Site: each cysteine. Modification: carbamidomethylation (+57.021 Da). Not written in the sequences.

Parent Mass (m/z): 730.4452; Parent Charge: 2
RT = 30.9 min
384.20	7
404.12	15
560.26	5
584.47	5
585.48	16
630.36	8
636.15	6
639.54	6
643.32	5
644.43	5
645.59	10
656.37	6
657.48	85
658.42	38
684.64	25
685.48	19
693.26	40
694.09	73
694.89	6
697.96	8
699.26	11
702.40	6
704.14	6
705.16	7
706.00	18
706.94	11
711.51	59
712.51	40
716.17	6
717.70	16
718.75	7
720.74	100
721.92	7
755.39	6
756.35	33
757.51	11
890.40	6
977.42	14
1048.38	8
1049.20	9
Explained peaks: 756.35 = y6; 890.40 = y7; 977.42 = y8; 1048.38 = y9; 560.26 = y10++; 645.59 = y12++; 704.14 = b8; 384.20 = a5; 757.51 = y6 13C
Hits:
- VAVAAASK(+6)PHVEIR(+6), favoured, 65%
Measured neutral mass: 1458.876 Da

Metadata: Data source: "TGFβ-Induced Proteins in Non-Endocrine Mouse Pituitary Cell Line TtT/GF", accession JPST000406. The sample originates from Mus musculus. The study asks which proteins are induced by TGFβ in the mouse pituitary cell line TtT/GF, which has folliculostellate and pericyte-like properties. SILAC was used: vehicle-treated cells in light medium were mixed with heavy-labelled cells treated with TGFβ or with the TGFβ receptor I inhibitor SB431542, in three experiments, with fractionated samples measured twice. The sample: strain: TtT/GF; material: cultured cells; silac mix: vehicle (light) and SB431542 TGFβ receptor I inhibitor (heavy); fraction: fraction 23. Cleavage enzyme: trypsin. Acquisition was done on LTQ Orbitrap. MS2 resolution: low (0.5 m/z tolerance).